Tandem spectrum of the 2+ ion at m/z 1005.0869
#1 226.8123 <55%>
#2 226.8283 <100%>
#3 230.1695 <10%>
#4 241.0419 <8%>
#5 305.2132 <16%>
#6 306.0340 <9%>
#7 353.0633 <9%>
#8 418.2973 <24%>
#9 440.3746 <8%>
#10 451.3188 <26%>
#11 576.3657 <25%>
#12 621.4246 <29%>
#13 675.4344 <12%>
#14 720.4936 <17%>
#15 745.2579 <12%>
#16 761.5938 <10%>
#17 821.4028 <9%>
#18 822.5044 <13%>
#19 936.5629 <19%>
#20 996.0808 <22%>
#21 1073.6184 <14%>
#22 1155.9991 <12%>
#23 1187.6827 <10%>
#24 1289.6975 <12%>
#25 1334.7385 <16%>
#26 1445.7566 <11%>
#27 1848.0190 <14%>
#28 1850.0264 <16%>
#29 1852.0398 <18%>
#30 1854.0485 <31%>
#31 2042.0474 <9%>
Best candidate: [TMTpro]-LGTVFGGHSEVGLK[TMTpro]
Certainty: near certain
Not ruled out: none
Modified residues: a TMTpro tag on the N-terminus and a TMTpro tag on K14
Molecular formula: C79[13C]14H151N19[15N]4O25
Calculated mass: 2008.1603 Da
Cleavages seen: 9 of 13
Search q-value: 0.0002
Protein match: Phosphate-binding protein (pstS, Q6MMH3)
Position in protein: 309-322
Organism: Bdellovibrio bacteriovorus
Precursor neutral mass: 2008.159 Da
Identified fragments:
ion	m/z
tag ion	305.21
b1	418.30
y1	451.32
b3	576.37
y3	621.42
b4	675.43
y4	720.49
b5	822.50
p-18^2	996.08
b8	1073.62
y9	1187.68
b10	1289.70
y10	1334.74
b12	1445.76

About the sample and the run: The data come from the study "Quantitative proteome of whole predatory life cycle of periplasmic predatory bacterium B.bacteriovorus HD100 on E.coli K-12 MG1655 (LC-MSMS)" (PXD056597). The sample originates from Bdellovibrio bacteriovorus HD100. Peptides were generated by digestion with trypsin. Spectra from Orbitrap Fusion Lumos.